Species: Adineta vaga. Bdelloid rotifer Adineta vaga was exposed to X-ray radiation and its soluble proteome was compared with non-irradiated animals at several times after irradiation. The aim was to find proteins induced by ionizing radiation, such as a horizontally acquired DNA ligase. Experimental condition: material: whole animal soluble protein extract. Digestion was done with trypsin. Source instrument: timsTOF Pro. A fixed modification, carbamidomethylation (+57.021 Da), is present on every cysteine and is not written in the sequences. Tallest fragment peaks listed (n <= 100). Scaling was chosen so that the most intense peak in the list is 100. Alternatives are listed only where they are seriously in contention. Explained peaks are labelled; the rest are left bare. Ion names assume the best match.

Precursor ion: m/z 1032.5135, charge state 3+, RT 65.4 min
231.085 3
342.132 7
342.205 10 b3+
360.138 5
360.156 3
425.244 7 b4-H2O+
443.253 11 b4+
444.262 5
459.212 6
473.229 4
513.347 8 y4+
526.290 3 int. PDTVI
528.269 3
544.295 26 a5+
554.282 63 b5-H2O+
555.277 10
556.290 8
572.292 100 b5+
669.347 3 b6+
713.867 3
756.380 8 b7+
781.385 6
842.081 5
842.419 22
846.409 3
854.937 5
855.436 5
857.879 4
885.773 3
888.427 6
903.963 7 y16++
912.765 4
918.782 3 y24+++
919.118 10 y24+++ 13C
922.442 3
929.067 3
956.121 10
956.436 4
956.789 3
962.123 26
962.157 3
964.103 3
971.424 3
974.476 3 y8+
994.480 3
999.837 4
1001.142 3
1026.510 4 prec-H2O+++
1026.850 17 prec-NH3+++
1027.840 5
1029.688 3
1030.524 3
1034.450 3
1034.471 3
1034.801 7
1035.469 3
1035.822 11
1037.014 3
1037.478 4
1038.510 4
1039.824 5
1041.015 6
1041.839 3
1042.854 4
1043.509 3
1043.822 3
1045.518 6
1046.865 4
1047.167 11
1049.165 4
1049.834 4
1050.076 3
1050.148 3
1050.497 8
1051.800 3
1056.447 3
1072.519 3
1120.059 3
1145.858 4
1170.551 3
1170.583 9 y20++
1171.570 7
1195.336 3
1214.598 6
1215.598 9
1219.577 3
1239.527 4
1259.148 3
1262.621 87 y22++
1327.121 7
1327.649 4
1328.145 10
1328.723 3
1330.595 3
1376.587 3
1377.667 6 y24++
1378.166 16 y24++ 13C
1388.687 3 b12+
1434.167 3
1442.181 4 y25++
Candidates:
1) VIETEPSPYCIVAPDTVIHCEGDPIKR (90%)
Chemical formula: C135H215N35O44S2
Monoisotopic mass: 3094.5104 Da
Error: +2.7 ppm
Intensity explained: 51%
Cleavages seen: 10 of 26
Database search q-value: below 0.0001
Observed mass: 3094.519 Da
Stretches of unproven order: V1-I2, P8-I11, A13-H19, C20-D23, P24-R27